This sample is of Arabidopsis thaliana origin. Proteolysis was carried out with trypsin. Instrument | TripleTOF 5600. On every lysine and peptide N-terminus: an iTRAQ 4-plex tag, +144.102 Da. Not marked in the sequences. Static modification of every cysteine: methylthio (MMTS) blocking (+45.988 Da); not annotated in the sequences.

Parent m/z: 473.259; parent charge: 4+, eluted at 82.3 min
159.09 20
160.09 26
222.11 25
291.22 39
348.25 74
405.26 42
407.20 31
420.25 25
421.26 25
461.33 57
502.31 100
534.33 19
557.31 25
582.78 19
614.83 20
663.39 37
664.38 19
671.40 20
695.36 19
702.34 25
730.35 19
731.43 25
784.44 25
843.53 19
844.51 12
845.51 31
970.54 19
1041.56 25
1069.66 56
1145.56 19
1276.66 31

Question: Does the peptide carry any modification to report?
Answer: No, none to report.

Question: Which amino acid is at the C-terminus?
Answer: It is lysine (K).

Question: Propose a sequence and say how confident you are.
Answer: YLLEWAWNLHEK (0.99)

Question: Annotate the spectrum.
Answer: 291.22 y1, 420.25 y2, 421.26 b2, 557.31 y3, 663.39 b4, 784.44 y5, 1041.56 y7

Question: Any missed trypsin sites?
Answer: None present.

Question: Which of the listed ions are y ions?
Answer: y1, y2, y3, y5 and y7.

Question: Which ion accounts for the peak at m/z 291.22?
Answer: The ion y1 accounts for m/z 291.22: the last residue (K), charge 1+.

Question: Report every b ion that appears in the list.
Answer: b2 and b4.